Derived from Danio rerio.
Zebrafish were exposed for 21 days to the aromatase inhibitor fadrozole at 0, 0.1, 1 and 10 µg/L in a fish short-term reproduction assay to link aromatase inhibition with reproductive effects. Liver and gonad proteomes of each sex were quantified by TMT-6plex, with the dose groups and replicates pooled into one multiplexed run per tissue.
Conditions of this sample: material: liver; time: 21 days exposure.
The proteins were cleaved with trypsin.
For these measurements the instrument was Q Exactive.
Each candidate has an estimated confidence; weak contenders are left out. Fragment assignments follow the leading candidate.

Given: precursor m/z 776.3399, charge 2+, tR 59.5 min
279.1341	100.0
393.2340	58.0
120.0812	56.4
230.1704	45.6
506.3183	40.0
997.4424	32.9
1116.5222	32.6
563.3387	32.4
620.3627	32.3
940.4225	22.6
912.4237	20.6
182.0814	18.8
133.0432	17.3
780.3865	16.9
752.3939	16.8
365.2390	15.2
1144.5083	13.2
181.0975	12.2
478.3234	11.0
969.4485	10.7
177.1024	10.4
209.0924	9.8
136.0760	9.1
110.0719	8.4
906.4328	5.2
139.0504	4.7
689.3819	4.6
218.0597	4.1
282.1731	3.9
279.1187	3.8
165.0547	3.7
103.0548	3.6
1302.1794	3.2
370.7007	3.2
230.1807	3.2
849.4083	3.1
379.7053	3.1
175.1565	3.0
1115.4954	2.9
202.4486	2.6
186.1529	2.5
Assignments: y1 +Y 182.0814, y2 +P 279.1341, b1 +[TMT6plex]-Y 393.2340, b2 +I 506.3183, b3 +G 563.3387, b4 +G 620.3627, b5 +C[Carbamidomethyl] 780.3865, b6 +C[Carbamidomethyl] 940.4225, b7 +G 997.4424, b8 +F 1144.5083, a1 365.2390, a2 478.3234, a5 752.3939, a6 912.4237, a7 969.4485, a8 1116.5222, int(GC[Carbamidomethyl]) 218.0597, immonium F 120.0812, immonium C(cam) 133.0432, immonium Y 136.0760, tag ion 230.1704
Best match: [TMT6plex]-YIGGC[Carbamidomethyl]C[Carbamidomethyl]GFEPY
ID confidence: near certain
Modifications: a TMT 6/10/11-plex tag on the N-terminus, carbamidomethylation on C5 and carbamidomethylation on C6 | Precursor error: -5.4 ppm | Bond coverage: 10 of 10 | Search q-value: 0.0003 | Peptide ends: one end was not made by the enzyme | Stretches of unproven order: none